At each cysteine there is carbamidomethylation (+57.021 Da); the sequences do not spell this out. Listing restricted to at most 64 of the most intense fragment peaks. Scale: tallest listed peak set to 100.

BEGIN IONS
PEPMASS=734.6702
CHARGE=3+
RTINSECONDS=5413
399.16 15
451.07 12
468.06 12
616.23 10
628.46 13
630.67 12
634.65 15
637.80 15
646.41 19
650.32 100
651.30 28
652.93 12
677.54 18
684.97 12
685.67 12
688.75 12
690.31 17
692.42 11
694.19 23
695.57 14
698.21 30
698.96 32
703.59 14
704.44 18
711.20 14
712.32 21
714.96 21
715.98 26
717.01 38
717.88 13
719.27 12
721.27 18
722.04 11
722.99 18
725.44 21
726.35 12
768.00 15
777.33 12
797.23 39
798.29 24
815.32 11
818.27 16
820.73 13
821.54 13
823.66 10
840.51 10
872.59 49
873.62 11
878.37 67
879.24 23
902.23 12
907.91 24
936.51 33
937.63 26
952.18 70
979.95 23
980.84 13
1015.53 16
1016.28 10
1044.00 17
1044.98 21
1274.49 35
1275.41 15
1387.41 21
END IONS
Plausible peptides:
1. EGLFDDRPCSDIFPFVCK: fairly high, 90%
Modifications: only the fixed ones
Calculated monoisotopic mass: 2200.9922 Da
Explained intensity: 35%
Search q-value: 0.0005
Measured neutral mass: 2200.989 Da
Residues the ladder does not order: E1-L3, D6-I12, P14-K18
Annotated peaks: 399.16: y6(2+), 637.80: b11-H2O(2+), 650.32: y5, 651.30: y5+i, 703.59: b12(2+), 768.00: b13-H2O(2+), 777.33: b13(2+), 797.23: y6, 798.29: y6+i, 815.32: b7-H2O, 820.73: y13(2+), 878.37: y14(2+), 952.18: y15(2+), 1274.49: b11-H2O, 1275.41: b11-H2O+i

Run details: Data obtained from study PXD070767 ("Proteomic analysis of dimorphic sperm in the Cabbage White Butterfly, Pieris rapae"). Sample source (organism): Pieris rapae rapae. Sample details: health: wild-caught adult male. Proteolytic enzyme: trypsin. Setup: Orbitrap Fusion Lumos, CID. Fragment tolerance: 0.5 m/z.